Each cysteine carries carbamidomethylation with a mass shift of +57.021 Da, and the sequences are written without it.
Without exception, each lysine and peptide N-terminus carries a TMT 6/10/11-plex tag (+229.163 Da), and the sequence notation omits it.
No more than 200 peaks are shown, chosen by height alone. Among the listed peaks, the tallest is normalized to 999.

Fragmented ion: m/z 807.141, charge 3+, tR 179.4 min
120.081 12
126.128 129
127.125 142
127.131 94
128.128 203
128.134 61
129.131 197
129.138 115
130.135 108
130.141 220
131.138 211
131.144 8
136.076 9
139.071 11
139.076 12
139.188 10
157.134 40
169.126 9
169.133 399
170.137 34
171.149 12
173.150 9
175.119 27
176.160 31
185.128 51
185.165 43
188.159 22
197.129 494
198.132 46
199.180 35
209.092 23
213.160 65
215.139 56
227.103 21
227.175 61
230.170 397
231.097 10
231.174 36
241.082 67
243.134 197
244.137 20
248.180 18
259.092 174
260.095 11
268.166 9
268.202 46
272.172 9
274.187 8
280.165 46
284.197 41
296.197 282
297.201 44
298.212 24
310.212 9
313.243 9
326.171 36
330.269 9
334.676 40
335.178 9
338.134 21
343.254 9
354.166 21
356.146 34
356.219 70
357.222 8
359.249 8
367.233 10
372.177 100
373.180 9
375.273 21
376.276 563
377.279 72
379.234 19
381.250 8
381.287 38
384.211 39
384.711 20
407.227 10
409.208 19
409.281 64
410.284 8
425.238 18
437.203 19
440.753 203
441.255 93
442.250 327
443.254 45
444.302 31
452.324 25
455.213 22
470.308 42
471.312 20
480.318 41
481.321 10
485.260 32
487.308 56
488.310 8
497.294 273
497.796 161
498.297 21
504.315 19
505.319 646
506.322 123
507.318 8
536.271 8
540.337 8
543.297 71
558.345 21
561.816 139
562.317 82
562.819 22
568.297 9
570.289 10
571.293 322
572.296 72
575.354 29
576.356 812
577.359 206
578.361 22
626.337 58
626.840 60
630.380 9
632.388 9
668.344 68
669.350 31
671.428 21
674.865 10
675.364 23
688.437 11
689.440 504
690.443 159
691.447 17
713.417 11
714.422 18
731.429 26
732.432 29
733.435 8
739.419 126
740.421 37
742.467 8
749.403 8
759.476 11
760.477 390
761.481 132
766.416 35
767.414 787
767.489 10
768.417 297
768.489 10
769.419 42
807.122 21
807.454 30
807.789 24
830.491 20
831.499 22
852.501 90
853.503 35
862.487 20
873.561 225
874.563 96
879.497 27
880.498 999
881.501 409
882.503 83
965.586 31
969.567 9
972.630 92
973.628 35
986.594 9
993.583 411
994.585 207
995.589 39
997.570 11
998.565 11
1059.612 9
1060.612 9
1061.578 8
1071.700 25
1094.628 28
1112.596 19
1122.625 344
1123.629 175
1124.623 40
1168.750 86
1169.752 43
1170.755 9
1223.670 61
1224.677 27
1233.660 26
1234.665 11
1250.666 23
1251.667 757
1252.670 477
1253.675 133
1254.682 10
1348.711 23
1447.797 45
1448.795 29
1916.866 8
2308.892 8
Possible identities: {"PDEPVLLEEPVVLALAEK": "high, 99%"}
Theoretical neutral mass: 2418.4027 Da; Intensity explained: 87%; Backbone bonds with an ion: 16 of 17; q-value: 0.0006; From protein: Aldo-keto reductase family 1 member A1 (AKR1A1, P14550); Protein positions: 223-240; Species: Homo sapiens; Specificity: one end was not made by the enzyme; Order not shown by the fragments: P1-D2
Ions assigned:
y1 +K 376.276
y2 +E 505.319
y3 +A 576.356
y4 +L 689.440
y5 +A 760.477
y6 +L 873.561
y7 +V 972.630
y8 +V 1071.700
y9 +P 1168.750
b2 +PD 442.250
b3 +E 571.293
b4 +P 668.344
b5 +V 767.414
b6 +L 880.498
b7 +L 993.583
b8 +E 1122.625
b9 +E 1251.667
b10 +P 1348.711
b11 +V 1447.797
y1-17 359.249
y2-18 487.308
y3-18 558.345
y3-17(2+) 280.165
y4-18 671.428
y5-18 742.467
b5-18 749.403
b6-18 862.487
b9-18 1233.660
a3 543.297
a5 739.419
a6 852.501
a7 965.586
a8 1094.628
a9 1223.670
int. LA-28 157.134
int. PV-28 169.133
int. LA 185.128
int. VL-28 185.165
int. PV 197.129
int. LL-28 199.180
int. EP-18 209.092
int. VL 213.160
int. LE-28 215.139
int. EP 227.103
int. LL 227.175
int. EE-28 231.097
int. EE-18 241.082
int. LE 243.134
int. EE 259.092
int. VLA 284.197
int. PVV 296.197
int. LAL 298.212
int. PVL 310.212
int. EPV 326.171
int. EEP-18 338.134
int. LEE-18 354.166
int. EEP 356.146
int. LLE 356.219
int. LEE 372.177
int. PVVL 409.281
int. EPVV 425.238
int. EEPV 455.213
int. PVVLA 480.318
int. LLEE 485.260
whole tag 230.170
reporter 126.128
reporter 127.125
reporter 127.131
reporter 128.128
reporter 128.134
reporter 129.131
reporter 129.138
reporter 130.135
reporter 130.141
reporter 131.138
reporter 131.144
int. PV-28 isotope 170.137
int. PV isotope 198.132
whole tag isotope 231.174
int. LE isotope 244.137
int. EE isotope 260.095
int. PVV isotope 297.201
int. LLE isotope 357.222
int. LEE isotope 373.180
y1 isotope 377.279
int. PVVL isotope 410.284
b2 isotope 443.254
int. PVVLA isotope 481.321
y2-18 isotope 488.310
y2 isotope 506.322
b3 isotope 572.296
y3 isotope 577.359
y3 2nd isotope 578.361
b4 isotope 669.350
y4 isotope 690.443
y4 2nd isotope 691.447
a5 isotope 740.421
y5 isotope 761.481
b5 isotope 768.417
b5 2nd isotope 769.419
a6 isotope 853.503
y6 isotope 874.563
b6 isotope 881.501
b6 2nd isotope 882.503
y7 isotope 973.628
b7 isotope 994.585
b7 2nd isotope 995.589
b8 isotope 1123.629
b8 2nd isotope 1124.623
y9 isotope 1169.752
y9 2nd isotope 1170.755
a9 isotope 1224.677
b9-18 isotope 1234.665
b9 isotope 1252.670
b9 2nd isotope 1253.675
b9 3rd isotope 1254.682
b11 isotope 1448.795

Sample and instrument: The sample derives from Homo sapiens. Experimental condition: material: lung tissue; clinical group: never-smoker lung adenocarcinoma without EGFR or ALK alteration; extract: tryptic peptides, high-pH reversed-phase fraction, global proteome; fraction: 4. Peptides were generated by digestion with trypsin. MS/MS on Q Exactive, fragmentation by HCD.